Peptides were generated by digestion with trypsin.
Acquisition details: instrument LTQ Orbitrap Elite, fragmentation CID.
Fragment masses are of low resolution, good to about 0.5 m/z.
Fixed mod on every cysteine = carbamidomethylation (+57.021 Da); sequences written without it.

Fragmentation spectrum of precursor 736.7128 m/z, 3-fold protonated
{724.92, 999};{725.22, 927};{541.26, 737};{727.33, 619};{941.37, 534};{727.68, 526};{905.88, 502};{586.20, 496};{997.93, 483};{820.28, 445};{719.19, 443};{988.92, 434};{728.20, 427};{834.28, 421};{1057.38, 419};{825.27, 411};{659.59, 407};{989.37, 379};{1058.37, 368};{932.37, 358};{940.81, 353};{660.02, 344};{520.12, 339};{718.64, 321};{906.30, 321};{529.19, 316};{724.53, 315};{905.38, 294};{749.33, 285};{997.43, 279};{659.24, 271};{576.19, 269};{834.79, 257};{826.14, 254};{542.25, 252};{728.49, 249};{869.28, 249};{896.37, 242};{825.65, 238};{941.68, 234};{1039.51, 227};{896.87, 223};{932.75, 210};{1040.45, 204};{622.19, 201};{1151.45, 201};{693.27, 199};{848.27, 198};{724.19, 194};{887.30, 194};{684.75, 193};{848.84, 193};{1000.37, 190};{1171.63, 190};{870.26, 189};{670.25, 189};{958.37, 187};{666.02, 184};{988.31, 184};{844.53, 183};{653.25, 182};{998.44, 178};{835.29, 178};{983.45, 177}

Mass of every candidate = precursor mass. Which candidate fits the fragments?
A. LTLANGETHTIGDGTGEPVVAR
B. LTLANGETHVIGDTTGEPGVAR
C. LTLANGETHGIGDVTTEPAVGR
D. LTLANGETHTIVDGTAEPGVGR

A

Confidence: 0.99
Assignments: 529.19 -> y11^2+ | 541.26 -> y5 | 542.25 -> y5 isotope | 576.19 -> b11^2+ | 586.20 -> y12^2+ | 653.25 -> y6-NH3 or b13-H2O^2+ | 670.25 -> y6 | 727.33 -> y7 | 820.28 -> y16^2+ | 834.28 -> b17^2+ | 848.27 -> y17^2+ | 905.88 -> y18^2+ | 932.37 -> b19^2+ | 941.37 -> y19^2+ | 983.45 -> y10-NH3 | 997.93 -> y20^2+ | 1000.37 -> y10 | 1057.38 -> y11 | 1151.45 -> b11